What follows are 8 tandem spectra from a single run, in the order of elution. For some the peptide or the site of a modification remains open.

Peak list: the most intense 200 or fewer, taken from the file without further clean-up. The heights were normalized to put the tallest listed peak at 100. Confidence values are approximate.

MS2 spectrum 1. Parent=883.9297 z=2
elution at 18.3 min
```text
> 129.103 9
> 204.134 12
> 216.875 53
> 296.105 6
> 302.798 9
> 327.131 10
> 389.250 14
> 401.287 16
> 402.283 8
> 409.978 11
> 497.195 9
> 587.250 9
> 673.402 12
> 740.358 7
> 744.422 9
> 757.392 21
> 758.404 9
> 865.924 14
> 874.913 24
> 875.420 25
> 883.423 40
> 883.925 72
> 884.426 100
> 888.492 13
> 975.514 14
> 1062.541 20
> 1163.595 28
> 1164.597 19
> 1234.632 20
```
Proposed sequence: EGTGSTATSSGSAGGAVGKGK, 90%
Calculated mass: 1765.8442 Da
Peak labels: 129.103 y1-H2O, 204.134 y2, 327.131 b4-H2O, 389.250 y4, 673.402 y8, 740.358 y18 2+, 744.422 y9, 874.913 prec-H2O 2+, 875.420 prec-H2O 2+ 13C, 883.925 prec 2+, 884.426 prec 2+ 13C, 888.492 y11, 975.514 y12, 1062.541 y13, 1163.595 y14, 1164.597 y14 13C, 1234.632 y15

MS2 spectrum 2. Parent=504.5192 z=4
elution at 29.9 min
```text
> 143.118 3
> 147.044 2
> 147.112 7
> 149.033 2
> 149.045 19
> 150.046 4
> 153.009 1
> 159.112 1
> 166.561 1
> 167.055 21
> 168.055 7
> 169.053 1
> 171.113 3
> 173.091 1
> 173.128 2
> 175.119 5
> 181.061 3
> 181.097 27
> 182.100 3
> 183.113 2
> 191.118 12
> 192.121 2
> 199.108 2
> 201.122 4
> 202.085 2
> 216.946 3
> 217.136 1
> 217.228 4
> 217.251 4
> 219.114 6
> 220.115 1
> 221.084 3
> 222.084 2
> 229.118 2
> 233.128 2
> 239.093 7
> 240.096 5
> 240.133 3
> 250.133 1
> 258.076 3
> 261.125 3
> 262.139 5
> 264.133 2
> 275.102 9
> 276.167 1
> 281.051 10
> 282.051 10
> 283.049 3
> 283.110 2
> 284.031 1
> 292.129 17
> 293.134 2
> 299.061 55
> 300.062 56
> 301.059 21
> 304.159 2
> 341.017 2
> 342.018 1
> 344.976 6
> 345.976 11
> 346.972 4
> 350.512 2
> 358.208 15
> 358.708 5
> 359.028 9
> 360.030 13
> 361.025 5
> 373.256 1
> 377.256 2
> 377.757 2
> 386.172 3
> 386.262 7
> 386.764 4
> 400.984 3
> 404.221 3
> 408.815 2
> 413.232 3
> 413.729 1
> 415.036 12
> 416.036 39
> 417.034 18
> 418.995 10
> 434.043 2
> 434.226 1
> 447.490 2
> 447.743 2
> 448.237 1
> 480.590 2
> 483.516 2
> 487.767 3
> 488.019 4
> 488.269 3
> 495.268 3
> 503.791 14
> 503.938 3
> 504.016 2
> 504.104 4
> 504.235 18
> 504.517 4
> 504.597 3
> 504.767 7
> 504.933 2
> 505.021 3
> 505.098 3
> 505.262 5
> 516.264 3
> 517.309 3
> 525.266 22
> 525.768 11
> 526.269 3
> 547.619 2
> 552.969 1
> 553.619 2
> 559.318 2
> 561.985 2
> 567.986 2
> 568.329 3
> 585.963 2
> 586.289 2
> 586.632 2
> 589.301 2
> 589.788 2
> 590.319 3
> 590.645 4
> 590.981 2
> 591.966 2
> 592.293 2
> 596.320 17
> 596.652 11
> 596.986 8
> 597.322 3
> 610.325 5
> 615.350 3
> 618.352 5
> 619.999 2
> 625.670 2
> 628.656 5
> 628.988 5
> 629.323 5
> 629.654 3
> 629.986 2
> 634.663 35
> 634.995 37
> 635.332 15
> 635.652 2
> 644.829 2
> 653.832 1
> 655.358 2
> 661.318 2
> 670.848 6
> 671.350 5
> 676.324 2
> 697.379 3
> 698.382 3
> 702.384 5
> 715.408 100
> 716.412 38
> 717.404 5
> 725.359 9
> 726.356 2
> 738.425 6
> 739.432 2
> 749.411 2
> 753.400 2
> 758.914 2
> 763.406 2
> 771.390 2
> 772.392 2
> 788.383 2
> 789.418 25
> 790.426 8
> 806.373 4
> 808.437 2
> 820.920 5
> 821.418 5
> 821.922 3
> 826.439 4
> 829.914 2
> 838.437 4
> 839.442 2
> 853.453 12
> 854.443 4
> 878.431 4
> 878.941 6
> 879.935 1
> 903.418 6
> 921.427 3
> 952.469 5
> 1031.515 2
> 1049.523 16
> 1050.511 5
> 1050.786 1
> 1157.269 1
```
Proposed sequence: IDNRPLEKPYIREEDK, 99%
Calculated mass: 2014.0484 Da | Protein match: Protein PRRC2C (Prrc2c, Q3TLH4)
Peak labels: 147.112 y1, 201.122 a2, 229.118 b2, 250.133 b4 2+, 262.139 y2, 350.512 y8 3+, 447.490 y14 4+, 447.743 y14 4+ 13C, 504.517 prec 4+, 504.767 prec 4+ 13C, 505.021 prec 4+ 13C2, 516.264 y8-H2O 2+, 525.266 y8 2+, 525.768 y8 2+ 13C, 526.269 y8 2+ 13C2, 596.320 b5, 597.322 b5 13C, 634.663 y15 3+, 634.995 y15 3+ 13C, 635.332 y15 3+ 13C2, 644.829 y10-H2O 2+, 653.832 y10 2+, 676.324 y5, 771.390 y6-H2O, 772.392 y6-NH3, 789.418 y6, 790.426 y6 13C, 821.418 b7-NH3, 838.437 b7, 839.442 b7 13C, 952.469 y7, 1031.515 y8-H2O, 1049.523 y8
Probable second peptide in the scan: YQPTIQTR (2+, m/z 503.77): 175.119 y1, 276.167 y2, 292.129 b2, 404.221 y3, 517.309 y4, 618.352 y5, 715.408 y6

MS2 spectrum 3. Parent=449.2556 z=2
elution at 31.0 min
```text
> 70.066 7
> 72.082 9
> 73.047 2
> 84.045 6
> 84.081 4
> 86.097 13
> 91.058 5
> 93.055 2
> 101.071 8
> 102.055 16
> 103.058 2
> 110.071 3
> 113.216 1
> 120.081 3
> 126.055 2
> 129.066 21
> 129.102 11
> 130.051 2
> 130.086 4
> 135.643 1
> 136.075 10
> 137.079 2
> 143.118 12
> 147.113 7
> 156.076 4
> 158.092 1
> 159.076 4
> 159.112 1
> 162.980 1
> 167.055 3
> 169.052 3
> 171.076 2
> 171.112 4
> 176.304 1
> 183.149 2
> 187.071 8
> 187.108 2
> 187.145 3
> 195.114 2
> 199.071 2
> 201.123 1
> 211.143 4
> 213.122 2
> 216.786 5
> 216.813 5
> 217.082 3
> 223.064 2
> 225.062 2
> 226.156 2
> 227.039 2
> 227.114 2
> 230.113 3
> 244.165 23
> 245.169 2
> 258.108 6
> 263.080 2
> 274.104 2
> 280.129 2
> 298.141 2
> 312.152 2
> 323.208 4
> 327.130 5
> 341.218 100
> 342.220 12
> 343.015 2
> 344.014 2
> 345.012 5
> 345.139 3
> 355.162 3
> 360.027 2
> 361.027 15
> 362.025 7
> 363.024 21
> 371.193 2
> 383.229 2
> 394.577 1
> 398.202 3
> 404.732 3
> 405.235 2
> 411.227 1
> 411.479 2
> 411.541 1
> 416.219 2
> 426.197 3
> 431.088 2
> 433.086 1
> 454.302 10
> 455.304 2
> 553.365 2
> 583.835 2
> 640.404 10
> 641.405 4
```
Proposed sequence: AGESVLPPK, 99%
Calculated mass: 896.4967 Da | Protein match: Protein PRRC2C (Prrc2c, Q3TLH4)
Peak labels: 70.066 imm P, 72.082 imm V, 84.045 imm E-H2O, 84.081 imm K-NH3, 86.097 imm L/I, 101.071 a2, 102.055 imm E, 103.058 imm E 13C, 129.066 b2, 129.102 y1-H2O, 130.086 y1-NH3, 147.113 y1, 159.076 internal GE-CO, 159.112 internal SV-CO, 183.149 internal LP-CO, 187.071 internal GE, 187.108 internal SV, 195.114 internal PP, 199.071 internal ES-H2O, 211.143 internal LP, 217.082 internal ES, 226.156 y2-H2O, 230.113 a3, 244.165 y2, 245.169 y2 13C, 258.108 b3, 274.104 internal GES, 323.208 y3-H2O, 327.130 b4-H2O, 341.218 y3, 342.220 y3 13C, 345.139 b4, 404.732 y8-H2O 2+, 405.235 y8-H2O 2+ 13C, 426.197 b5-H2O, 454.302 y4, 455.304 y4 13C, 553.365 y5, 640.404 y6, 641.405 y6 13C

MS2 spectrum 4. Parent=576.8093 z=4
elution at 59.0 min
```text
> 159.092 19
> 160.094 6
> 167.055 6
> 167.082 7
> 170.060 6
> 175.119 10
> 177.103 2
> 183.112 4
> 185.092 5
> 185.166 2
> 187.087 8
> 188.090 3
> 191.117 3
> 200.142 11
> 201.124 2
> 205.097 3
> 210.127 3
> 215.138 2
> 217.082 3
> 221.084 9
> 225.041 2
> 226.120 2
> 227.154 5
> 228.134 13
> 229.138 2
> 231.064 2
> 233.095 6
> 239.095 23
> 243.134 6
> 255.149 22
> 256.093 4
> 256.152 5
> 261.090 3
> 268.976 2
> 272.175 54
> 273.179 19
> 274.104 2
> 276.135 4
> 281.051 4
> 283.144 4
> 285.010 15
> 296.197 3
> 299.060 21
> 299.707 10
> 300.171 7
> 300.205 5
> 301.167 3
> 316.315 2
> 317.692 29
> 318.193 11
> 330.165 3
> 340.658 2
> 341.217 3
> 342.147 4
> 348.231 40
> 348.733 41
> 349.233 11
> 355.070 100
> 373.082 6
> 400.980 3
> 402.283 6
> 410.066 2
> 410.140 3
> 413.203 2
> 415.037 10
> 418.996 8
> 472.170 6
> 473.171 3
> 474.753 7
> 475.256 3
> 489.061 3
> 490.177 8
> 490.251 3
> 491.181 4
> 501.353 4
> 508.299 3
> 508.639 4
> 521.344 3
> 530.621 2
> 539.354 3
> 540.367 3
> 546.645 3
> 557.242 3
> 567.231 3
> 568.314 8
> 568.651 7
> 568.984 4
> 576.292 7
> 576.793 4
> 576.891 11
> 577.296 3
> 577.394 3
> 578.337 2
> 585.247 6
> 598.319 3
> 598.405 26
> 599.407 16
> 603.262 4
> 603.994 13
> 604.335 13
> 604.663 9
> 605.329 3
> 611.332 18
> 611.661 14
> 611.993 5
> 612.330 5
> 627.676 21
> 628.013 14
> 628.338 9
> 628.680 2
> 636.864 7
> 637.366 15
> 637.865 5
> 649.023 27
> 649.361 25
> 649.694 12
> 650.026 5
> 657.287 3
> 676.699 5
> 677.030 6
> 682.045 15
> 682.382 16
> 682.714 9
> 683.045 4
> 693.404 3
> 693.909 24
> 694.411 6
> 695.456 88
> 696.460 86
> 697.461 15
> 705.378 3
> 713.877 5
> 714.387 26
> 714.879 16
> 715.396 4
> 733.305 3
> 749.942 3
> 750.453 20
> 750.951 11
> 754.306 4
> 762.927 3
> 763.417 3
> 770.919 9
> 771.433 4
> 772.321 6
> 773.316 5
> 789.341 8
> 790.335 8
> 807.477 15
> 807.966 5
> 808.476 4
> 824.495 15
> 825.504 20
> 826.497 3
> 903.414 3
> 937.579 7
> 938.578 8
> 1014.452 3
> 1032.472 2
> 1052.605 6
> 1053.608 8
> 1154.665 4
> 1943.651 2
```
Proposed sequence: no reliable match
Part of the spectrum fits: WIGSETDLEPPVVKR (3+, m/z 575.98): 175.119 y1, 300.171 b2, 402.283 y3, 501.353 y4, 598.405 y5, 695.456 y6, 789.341 b7, 824.495 y7, 937.579 y8, 1052.605 y9

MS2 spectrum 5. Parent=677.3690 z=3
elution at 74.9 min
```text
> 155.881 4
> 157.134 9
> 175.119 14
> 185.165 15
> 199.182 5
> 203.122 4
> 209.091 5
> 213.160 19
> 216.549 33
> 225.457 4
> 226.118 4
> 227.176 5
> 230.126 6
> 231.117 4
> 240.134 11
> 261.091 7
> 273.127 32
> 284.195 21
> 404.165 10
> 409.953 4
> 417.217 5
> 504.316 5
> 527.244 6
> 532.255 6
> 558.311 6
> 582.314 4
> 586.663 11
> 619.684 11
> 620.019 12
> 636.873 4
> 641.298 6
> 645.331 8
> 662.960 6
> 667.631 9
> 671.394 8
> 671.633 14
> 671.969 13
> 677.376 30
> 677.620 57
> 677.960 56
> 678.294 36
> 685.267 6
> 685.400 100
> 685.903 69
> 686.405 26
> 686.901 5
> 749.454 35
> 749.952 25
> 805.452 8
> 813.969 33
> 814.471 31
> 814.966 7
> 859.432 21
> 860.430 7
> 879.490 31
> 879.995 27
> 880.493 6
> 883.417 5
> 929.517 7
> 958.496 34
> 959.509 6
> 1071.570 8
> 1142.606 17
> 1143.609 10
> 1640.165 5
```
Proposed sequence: (+42.01)-MVMEKPSPLLVGREFVR, 90%
Calculated mass: 2029.0853 Da
Peak labels: 175.119 y1, 199.182 internal LL-CO, 203.122 internal VM-CO, 227.176 internal LL, 231.117 internal VM, 261.091 internal ME, 273.127 b2, 404.165 b3, 586.663 y15 3+, 619.684 y16 3+, 620.019 y16 3+ 13C, 636.873 y11 2+, 685.400 y12 2+, 685.903 y12 2+ 13C, 686.405 y12 2+ 13C2, 686.901 y12 2+ 13C3, 749.454 y13 2+, 749.952 y13 2+ 13C, 805.452 y14-NH3 2+, 813.969 y14 2+, 814.471 y14 2+ 13C, 814.966 y14 2+ 13C2, 879.490 y15 2+, 879.995 y15 2+ 13C, 880.493 y15 2+ 13C2
Probable second peptide in the scan: LVAIVDVIDQNR (2+, m/z 677.89): 213.160 b2, 284.195 b3, 417.217 y3, 645.331 y5, 859.432 y7, 958.496 y8

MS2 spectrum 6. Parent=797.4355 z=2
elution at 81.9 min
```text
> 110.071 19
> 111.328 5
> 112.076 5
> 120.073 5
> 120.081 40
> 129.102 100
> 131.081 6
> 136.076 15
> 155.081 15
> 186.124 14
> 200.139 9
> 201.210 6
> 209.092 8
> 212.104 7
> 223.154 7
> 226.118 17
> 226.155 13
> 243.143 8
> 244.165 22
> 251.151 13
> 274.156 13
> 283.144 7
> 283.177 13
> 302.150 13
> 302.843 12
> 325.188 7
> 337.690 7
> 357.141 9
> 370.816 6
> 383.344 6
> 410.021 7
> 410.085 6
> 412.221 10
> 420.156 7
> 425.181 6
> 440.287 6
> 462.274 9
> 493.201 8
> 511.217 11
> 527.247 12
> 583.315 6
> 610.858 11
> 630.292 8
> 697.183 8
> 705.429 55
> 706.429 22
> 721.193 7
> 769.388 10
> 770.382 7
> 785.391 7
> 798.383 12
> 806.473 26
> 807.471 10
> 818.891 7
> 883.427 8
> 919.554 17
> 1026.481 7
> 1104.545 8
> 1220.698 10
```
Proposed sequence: QSGTPGFLTPPAPVPK, 90%
Calculated mass: 1592.8562 Da | Protein match: Serine/threonine-protein kinase WNK1 (Wnk1, P83741)
Peak labels: 120.081 imm F, 129.102 y1-H2O, 226.155 y2-H2O, 244.165 y2, 302.150 internal PGF, 357.141 b4-NH3, 440.287 y4, 462.274 internal PPAPV, 511.217 b6-NH3, 610.858 y12 2+, 705.429 y7, 706.429 y7 13C, 806.473 y8, 807.471 y8 13C, 919.554 y9, 1220.698 y12

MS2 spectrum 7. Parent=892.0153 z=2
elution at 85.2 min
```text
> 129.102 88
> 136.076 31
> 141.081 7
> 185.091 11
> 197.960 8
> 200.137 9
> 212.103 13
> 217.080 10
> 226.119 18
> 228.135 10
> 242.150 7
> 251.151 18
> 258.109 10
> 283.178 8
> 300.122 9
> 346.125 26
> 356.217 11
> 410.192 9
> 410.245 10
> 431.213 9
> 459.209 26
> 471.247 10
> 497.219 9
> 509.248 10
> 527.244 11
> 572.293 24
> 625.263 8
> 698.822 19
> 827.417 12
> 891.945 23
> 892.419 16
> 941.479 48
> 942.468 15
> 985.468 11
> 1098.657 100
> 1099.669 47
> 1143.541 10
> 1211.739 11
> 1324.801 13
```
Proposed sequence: SEEILIPTEIIEKLR, 90%
Calculated mass: 1782.0139 Da | Protein match: C3H1-type domain-containing protein (Zc3h7a, Q3UBH9)
Peak labels: 217.080 b2, 346.125 b3, 356.217 internal EIL, 431.213 a4, 459.209 b4, 572.293 b5, 1098.657 y9, 1099.669 y9 13C, 1211.739 y10

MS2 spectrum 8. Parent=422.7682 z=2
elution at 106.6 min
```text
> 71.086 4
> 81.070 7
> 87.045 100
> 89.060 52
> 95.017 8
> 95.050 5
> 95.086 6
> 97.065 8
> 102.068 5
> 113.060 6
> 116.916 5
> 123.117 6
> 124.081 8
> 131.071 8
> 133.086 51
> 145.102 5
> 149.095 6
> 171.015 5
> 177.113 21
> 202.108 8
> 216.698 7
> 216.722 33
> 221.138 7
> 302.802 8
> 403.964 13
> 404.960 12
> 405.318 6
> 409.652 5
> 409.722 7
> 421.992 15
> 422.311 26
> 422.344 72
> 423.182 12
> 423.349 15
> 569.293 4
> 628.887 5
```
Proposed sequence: no peptide assigned

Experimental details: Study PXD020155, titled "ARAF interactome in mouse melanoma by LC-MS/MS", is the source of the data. In terms of species, the sample is from Mus musculus. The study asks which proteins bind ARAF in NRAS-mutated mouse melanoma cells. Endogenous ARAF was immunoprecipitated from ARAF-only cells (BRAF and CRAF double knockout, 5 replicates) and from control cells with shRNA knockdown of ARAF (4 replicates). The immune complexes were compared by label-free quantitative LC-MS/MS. Conditions of this sample: strain: NRAS-mutated mouse melanoma cells; material: cultured melanoma cells; medium: HAM F-12 with 10% fetal bovine serum; extract: anti-ARAF immunoprecipitation, on-bead tryptic digest. The protein sample was treated with trypsin for digestion. Spectra from Q Exactive HF-X, fragmentation method HCD.